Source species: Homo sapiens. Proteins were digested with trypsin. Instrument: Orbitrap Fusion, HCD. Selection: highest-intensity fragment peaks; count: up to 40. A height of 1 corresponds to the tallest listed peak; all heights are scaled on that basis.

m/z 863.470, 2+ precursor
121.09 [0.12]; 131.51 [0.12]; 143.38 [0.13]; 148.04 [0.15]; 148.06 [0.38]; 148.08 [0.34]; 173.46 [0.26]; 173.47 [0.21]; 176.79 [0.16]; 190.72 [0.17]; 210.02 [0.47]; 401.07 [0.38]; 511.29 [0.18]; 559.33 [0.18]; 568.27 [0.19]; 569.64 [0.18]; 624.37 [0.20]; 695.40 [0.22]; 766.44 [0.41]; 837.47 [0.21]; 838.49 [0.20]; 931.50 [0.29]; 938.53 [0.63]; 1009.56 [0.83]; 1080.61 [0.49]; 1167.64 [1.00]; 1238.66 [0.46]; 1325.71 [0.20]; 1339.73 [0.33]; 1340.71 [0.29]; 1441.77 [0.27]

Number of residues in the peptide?
It contains 19 residues.

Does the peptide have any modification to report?
Yes. On the peptide: a heavy SILAC label on R19.

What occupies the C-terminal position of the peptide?
The residue is arginine (R).

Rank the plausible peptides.
#1 IATTTASAATAAAIGATPR(+10.01)	very high

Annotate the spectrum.
1167.64 y13+, 1009.56 y11+, 938.53 y10+, 1080.61 y12+, 1238.66 y14+, 766.44 y8+, 1339.73 y15+, 695.40 y7+, 837.47 y9+, 1325.71 b16-H2O+, 624.37 y6+, 511.29 y5+

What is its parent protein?
Nuclear mitotic apparatus protein 1 (NUMA1, Q14980), residues 2090 to 2108.

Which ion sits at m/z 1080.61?
mz=1080.61; ion=y12+; description=the last 12 residues (AATAAAIGATPR), charge 1+